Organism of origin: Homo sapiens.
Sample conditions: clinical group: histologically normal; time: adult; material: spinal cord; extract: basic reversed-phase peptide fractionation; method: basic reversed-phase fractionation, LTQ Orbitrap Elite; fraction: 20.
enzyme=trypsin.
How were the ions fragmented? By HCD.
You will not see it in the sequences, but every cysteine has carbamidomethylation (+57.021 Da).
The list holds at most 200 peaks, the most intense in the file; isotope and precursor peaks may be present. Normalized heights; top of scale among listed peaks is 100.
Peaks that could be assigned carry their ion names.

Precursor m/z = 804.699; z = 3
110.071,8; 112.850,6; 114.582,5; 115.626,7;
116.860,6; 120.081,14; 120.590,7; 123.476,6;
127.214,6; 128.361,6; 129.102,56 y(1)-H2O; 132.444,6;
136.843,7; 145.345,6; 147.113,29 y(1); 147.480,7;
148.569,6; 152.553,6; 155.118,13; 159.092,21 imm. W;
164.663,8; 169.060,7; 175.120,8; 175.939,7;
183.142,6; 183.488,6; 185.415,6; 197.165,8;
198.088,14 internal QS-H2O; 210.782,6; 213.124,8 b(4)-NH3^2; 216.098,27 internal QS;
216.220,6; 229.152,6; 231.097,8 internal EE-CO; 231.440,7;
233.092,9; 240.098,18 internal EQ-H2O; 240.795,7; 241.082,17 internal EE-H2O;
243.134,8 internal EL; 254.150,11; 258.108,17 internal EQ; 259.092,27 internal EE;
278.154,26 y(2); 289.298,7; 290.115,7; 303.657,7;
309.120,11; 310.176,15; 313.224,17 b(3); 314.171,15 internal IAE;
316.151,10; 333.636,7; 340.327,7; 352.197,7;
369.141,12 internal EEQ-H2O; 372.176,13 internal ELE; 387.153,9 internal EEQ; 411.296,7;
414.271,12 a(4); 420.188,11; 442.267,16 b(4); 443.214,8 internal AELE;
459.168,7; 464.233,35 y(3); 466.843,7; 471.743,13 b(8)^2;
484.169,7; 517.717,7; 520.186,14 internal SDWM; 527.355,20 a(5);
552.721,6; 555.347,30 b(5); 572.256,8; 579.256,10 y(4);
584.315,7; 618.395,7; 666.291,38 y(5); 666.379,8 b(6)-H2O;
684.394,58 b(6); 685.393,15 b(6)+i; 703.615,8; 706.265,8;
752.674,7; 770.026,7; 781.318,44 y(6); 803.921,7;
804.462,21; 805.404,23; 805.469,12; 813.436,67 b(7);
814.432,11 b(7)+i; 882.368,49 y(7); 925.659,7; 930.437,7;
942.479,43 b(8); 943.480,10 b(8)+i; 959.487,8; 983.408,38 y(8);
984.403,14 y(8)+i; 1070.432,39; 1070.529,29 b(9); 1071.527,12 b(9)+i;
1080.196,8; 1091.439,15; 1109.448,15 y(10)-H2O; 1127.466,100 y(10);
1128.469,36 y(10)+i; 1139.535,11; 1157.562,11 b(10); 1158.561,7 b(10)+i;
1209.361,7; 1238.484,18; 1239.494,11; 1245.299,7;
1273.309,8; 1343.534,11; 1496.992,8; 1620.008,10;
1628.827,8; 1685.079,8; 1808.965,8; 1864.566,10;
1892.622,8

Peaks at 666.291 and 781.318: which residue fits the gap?
The match is asparagine (N) with deamidation: gap 115.027, residue mass 115.027.

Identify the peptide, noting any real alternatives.
KIAELEEEQSQGSTTN(+0.98)SDWMK
Certainty: 0.99

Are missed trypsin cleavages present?
1, namely after K1.

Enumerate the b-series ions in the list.
b3, b4, b5, b6, b7, b8, b9 and b10.

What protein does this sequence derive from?
Microtubule-associated protein 1B (MAP1B, P46821), residues 327 to 347.